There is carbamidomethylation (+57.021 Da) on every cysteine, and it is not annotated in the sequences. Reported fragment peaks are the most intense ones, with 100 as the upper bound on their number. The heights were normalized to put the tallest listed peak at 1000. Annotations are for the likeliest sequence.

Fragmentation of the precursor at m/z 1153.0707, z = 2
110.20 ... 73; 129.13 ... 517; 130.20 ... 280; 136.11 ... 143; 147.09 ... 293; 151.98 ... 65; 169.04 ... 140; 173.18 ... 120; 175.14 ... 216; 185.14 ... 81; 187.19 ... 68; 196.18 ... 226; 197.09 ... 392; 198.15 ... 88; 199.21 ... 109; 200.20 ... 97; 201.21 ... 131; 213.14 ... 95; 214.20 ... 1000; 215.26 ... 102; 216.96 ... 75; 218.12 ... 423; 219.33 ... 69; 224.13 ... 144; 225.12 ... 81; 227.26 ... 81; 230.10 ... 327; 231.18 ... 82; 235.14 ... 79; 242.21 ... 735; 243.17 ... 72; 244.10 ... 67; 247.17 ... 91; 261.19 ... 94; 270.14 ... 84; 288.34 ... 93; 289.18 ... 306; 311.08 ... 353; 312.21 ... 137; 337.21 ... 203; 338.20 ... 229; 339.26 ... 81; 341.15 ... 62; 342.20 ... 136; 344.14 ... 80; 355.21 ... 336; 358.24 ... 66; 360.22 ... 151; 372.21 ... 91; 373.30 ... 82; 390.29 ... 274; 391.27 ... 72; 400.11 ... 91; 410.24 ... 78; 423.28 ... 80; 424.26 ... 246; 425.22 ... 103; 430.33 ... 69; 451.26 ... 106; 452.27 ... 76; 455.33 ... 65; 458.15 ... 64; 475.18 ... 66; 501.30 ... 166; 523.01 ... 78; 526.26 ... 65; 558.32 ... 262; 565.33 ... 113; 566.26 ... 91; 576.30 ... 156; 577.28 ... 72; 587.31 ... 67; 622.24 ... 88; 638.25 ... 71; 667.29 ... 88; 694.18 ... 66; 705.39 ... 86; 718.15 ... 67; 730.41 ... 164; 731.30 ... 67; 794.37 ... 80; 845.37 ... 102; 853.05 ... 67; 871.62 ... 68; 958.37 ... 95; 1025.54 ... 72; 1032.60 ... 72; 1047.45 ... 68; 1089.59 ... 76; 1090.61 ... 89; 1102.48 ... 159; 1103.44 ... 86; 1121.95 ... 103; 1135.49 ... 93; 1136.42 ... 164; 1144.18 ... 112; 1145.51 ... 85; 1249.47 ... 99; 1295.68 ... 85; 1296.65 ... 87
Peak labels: y1-18 at 129.13, Y immonium at 136.11, y1 at 147.09, a2 at 214.20, y2 at 218.12, b2-18 at 224.13, b2 at 242.21, y3 at 289.18, b3-18 at 337.21, b3-17 at 338.20, b3 at 355.21, y4-18 at 372.21, y4 at 390.29, y4 M+1 at 391.27, b4-17 at 451.26, y5-18 at 501.30, y6-18 at 558.32, b5-18 at 565.33, y6 at 576.30, y6 M+1 at 577.28, b6-17 at 667.29, y7 at 705.39, y18(2+) at 1032.60, parent-18(2+) at 1144.18, y12 at 1295.68
Putative IDs: {"QILLDTYYGRDYVEGETAAK": "90%"}
Modifications: none; Chemical formula: C103H157N25O35; Calculated monoisotopic mass: 2304.1274 Da; Protein: Bifunctional aldehyde-alcohol dehydrogenase AdhE (adhE, P0A9Q8); Residues: 856-875; Neutral mass: 2304.127 Da

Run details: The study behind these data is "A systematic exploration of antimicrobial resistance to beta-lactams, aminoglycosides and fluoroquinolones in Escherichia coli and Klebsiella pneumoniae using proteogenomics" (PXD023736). Organism(s): Escherichia coli. Sample details: material: cell pellet; medium: Mueller-Hinton II broth; time: overnight culture. Protein cleavage by trypsin. How were the spectra acquired? On Orbitrap Fusion Lumos, using HCD. The fragment scans are low resolution (about ±0.5 m/z).